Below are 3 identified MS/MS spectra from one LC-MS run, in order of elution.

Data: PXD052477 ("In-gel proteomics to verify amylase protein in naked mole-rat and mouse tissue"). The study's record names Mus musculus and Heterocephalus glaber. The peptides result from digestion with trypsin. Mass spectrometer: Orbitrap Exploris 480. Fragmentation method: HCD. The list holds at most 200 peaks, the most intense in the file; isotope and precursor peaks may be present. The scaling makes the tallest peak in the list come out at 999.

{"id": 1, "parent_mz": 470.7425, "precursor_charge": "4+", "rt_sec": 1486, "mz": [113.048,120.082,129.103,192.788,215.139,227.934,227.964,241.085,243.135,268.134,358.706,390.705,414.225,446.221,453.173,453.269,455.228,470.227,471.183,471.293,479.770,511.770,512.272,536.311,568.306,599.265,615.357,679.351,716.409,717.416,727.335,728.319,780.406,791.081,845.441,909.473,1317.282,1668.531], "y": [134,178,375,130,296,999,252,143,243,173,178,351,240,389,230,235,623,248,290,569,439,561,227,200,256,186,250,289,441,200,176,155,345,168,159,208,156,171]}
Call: QKTEEELLETTQKM(+15.99)R [high, 90%]
PTMs: oxidation on M14; Monoisotopic mass: 1878.9357 Da; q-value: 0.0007
Annotated peaks: 358.706 = y6-CH4SO(2+); 390.705 = y6(2+); 446.221 = y7-H2O(2+); 455.228 = y7(2+); 479.770 = y8-CH4SO(2+); 511.770 = y8(2+); 512.272 = y8(2+) iso1; 536.311 = y9-CH4SO(2+); 568.306 = y9(2+); 599.265 = b5-NH3; 615.357 = y5-CH4SO; 679.351 = y5; 716.409 = y6-CH4SO; 717.416 = y6-CH4SO iso1; 727.335 = b6-H2O; 728.319 = b6-NH3; 780.406 = y6

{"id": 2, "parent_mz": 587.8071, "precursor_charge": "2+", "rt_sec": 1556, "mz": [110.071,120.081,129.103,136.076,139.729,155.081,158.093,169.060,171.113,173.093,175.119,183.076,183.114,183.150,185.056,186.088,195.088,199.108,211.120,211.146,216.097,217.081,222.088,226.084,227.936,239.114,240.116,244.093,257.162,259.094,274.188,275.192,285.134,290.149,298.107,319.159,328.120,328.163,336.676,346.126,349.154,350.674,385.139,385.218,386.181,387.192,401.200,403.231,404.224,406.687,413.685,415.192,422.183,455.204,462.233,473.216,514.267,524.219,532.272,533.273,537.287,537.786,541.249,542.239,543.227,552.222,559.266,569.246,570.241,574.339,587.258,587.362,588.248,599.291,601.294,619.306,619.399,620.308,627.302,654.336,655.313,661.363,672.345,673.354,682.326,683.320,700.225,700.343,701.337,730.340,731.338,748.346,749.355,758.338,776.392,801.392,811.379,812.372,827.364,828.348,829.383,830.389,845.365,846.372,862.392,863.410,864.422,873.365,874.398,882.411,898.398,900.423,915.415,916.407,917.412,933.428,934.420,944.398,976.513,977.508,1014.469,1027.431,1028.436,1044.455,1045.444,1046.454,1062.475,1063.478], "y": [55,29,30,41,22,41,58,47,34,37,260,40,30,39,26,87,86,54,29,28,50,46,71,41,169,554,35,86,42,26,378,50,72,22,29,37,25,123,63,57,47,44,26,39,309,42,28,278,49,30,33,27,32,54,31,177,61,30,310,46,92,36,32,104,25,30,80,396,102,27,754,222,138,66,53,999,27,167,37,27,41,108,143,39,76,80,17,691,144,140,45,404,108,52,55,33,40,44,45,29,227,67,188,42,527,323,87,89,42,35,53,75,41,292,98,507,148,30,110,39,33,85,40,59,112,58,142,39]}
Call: TPLSDSGITQR [high, 90%]
PTMs: none; Monoisotopic mass: 1173.5990 Da; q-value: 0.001
Annotated peaks: 158.093 = y1-NH3; 171.113 = a2; 175.119 = y1; 199.108 = b2; 387.192 = y3-NH3; 404.224 = y3; 537.287 = y10(2+); 537.786 = y10(2+) iso1; 574.339 = y5; 601.294 = b6; 661.363 = y6; 776.392 = y7; 863.410 = y8; 976.513 = y9; 977.508 = y9 iso1
Another precursor seems to contribute: THFSNIEANESEEVR (3+), giving 239.114 = b2; 274.188 = y2; 386.181 = b3; 403.231 = y3; 473.216 = b4; 532.272 = y4; 587.258 = b5; 619.306 = y5; 700.343 = b6; 748.346 = y6; 829.383 = b7; 862.392 = y7; 900.423 = b8; 933.428 = y8; 1014.469 = b9; 1062.475 = y9

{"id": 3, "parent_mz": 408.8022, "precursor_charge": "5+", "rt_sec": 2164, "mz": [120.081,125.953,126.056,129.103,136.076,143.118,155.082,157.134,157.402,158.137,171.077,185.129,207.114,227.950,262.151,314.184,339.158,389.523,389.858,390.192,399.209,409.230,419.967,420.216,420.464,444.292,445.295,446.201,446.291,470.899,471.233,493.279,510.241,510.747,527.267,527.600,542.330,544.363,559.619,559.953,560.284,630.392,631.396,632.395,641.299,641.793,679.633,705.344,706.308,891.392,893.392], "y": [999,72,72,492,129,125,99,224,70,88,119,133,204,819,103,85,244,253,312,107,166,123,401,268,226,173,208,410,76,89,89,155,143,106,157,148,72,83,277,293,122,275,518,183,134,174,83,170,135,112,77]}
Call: ESFPGLKDFKGQC(+57.02)FHSR [very high, 99%]
PTMs: carbamidomethylation on C13; Monoisotopic mass: 2038.9683 Da; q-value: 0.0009; Species: Heterocephalus glaber
Annotated peaks: 120.081 = imm F; 262.151 = y2; 314.184 = internal-KGQ; 389.523 = y9(3+); 389.858 = y9(3+) iso1; 390.192 = y9(3+) iso2; 399.209 = y3; 446.201 = y7(2+); 510.241 = y8(2+); 510.747 = y8(2+) iso1; 527.267 = y13(3+); 527.600 = y13(3+) iso1; 559.619 = y14(3+); 559.953 = y14(3+) iso1; 560.284 = y14(3+) iso2; 641.299 = y10(2+); 705.344 = y11(2+); 706.308 = y5; 891.392 = y7